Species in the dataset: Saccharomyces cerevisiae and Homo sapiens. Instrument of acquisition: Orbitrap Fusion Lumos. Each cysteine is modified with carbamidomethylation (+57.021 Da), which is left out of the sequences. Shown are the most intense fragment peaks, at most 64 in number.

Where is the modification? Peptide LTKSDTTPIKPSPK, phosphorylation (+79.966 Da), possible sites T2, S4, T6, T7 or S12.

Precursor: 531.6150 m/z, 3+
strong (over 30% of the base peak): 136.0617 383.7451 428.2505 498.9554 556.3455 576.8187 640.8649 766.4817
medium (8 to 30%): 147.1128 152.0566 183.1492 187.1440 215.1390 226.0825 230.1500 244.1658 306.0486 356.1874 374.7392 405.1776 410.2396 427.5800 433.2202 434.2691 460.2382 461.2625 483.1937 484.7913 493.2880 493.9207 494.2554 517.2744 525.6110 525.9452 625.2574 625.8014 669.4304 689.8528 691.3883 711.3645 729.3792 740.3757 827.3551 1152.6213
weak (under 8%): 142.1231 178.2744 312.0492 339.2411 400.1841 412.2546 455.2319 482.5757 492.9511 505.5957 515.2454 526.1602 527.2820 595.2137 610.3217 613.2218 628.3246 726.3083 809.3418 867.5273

With the modification on S4 there is a fit to b2 at 215.1390, y11^2 at 625.8014 and y12^2 at 689.8528; with it on T2 there is not. Checked against y9^2 at 484.7913 and b5 at 625.2574: S4 fits, no fit for T6. Putting the modification on S4 matches y8^2 at 434.2691, y9^2 at 484.7913 and b5 at 625.2574; putting it on T7 does not. Result: site S4, LTKS[Phospho]DTTPIKPSPK.

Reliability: 0.99
Fragment assignments: 147.1128 y1, 244.1658 y2, 428.2505 y4, 556.3455 y5, 669.4304 y6, 766.4817 y7, 383.7451 y7^2, 867.5273 y8, 434.2691 y8^2, 484.7913 y9^2, 625.8014 y11^2, 689.8528 y12^2, 460.2382 y12^3, 740.3757 y13^2, 493.9207 y13^3, 215.1390 b2, 625.2574 b5, 726.3083 b6, 827.3551 b7, 410.2396 y4-18, 374.7392 y7-18^2, 1152.6213 y11-98, 576.8187 y11-98^2, 640.8649 y12-98^2, 691.3883 y13-98^2, 412.2546 b4-98, 527.2820 b5-98, 628.3246 b6-98, 729.3792 b7-98, 809.3418 b7-18, 405.1776 b7-18^2, 187.1440 a2, 498.9554 prec-98^3, 525.6110 prec-18^3, 230.1500 int(TK), 339.2411 int(PIK), 494.2554 y13^3 iso1, 525.9452 prec-18^3 iso1